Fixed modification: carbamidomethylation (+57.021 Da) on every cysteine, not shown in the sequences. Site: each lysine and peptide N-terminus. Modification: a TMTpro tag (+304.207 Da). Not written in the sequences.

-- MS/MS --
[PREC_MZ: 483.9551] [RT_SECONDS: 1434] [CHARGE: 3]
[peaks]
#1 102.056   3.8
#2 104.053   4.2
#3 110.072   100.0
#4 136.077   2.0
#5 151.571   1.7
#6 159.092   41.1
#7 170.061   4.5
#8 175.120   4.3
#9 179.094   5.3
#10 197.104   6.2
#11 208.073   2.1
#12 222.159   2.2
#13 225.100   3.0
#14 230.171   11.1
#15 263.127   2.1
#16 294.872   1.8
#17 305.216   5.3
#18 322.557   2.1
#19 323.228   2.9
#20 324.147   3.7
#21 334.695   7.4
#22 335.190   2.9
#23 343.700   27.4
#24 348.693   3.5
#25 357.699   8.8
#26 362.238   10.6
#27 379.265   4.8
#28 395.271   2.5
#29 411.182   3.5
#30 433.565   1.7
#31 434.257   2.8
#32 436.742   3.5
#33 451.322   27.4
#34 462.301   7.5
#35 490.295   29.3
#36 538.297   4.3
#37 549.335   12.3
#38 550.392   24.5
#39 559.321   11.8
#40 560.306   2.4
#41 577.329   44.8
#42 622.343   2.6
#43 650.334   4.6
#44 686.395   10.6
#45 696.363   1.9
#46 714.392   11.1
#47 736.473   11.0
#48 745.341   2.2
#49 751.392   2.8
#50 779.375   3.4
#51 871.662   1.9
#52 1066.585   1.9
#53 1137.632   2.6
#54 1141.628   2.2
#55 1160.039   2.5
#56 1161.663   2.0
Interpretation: GQSHWVK
Estimated confidence: 99%
Mods: only the fixed ones | Calculated monoisotopic mass: 1448.8385 Da | Matched intensity: 73% | Cleavages seen: 6 of 6 | Protein: Nucleoporin SEH1 (Seh1l, Q8R2U0) | Position in protein: 99-105 | Taxon: Mus musculus | Observed mass: 1448.843 Da
Fragment ions:
110.072,immonium H
577.329,b3
159.092,immonium W
490.295,b2
451.322,y1
550.392,y2
549.335,a3
559.321,b3-H2O
714.392,b4
736.473,y3
686.395,a4
362.238,b1
357.699,b4(2+)
462.301,a2
197.104,int SH-CO
305.216,cleaved tag
324.147,int HW
411.182,int SHW
348.693,b4-H2O(2+)
225.100,int SH
560.306,b3-NH3

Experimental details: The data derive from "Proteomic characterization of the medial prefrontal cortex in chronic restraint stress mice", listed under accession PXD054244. Source species: Mus musculus. Experimental condition: material: medial prefrontal cortex. enzyme=trypsin. The instrument was Orbitrap Fusion Lumos.